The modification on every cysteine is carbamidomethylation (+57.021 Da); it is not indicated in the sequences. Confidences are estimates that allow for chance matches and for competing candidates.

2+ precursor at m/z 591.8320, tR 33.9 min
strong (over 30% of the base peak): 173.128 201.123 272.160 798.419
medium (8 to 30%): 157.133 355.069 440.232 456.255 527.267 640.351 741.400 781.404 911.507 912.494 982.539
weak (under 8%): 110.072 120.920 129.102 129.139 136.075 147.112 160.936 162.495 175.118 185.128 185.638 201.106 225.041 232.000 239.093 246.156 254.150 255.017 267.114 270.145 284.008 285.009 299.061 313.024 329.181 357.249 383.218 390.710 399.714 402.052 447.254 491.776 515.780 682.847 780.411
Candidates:
1) SLAIGTISGHAR [near certain, 99%]
Formula: C50H87N17O16; Precursor mass error: -1.9 ppm; Bond coverage: 10 of 11; Species: Homo sapiens; Neutral mass: 1181.649 Da; Order not shown by the fragments: S1-L2
Assignments: [(110.07, "immonium H"), (157.13, "internal-LA-CO"), (173.13, "a2"), (175.12, "y1"), (185.13, "internal-LA"), (201.12, "b2"), (246.16, "y2"), (254.15, "b3-H2O"), (272.16, "b3"), (383.22, "y3"), (390.71, "y8-H2O++"), (399.71, "y8++"), (440.23, "y4"), (447.25, "y9-H2O++"), (456.26, "y9++"), (491.78, "y10++"), (527.27, "y5"), (640.35, "y6"), (741.40, "y7"), (780.41, "y8-H2O"), (798.42, "y8"), (911.51, "y9"), (982.54, "y10")]

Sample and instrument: Organism of origin: Homo sapiens. Fragmentation used: HCD.